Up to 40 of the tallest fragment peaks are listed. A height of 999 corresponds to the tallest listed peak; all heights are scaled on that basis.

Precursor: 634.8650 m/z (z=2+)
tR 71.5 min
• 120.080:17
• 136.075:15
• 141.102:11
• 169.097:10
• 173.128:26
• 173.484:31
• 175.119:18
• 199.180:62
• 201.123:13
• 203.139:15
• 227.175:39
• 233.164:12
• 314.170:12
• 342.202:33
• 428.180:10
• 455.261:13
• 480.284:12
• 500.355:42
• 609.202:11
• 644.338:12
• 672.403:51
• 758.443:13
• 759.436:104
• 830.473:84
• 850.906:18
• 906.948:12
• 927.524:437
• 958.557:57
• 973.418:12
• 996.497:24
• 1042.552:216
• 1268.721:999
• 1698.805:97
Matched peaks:
- 175.12: y1
- 500.36: y4
- 672.40: y6
- 759.44: y7
- 830.47: y8
- 927.52: y9
- 1042.55: y10
- 227.18: b2
- 342.20: b3
- 455.26: y9-H2O^2+
- 199.18: a2
- 1268.72: precursor
- 141.10: internal PA-CO
- 169.10: internal PA
- 428.18: internal PASGD
Match: LLDPASGDLVIR
Confidence: near certain, 99%
Calculated monoisotopic mass: 1267.7136 Da
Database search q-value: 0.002
Protein match: Kinesin-like protein KIF22 (KIF22, Q14807)
Residues: 187-198
Precursor neutral mass: 1267.715 Da
Order not fixed by the main ion series: G7-D8, L9-I11

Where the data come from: Origin (species): Homo sapiens. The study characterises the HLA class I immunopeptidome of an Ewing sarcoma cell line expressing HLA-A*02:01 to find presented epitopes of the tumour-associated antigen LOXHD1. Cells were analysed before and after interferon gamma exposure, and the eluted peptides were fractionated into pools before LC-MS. Sample details: run type: fraction series; strain: SK-N-MC expressing HLA-A*02:01; material: cells; health: Ewing sarcoma; treatment: untreated; extract: HLA class I peptides (bb7.2 immunoprecipitation); fraction: 3. The experiment did not involve protease digestion of the sample. Run on Orbitrap Fusion.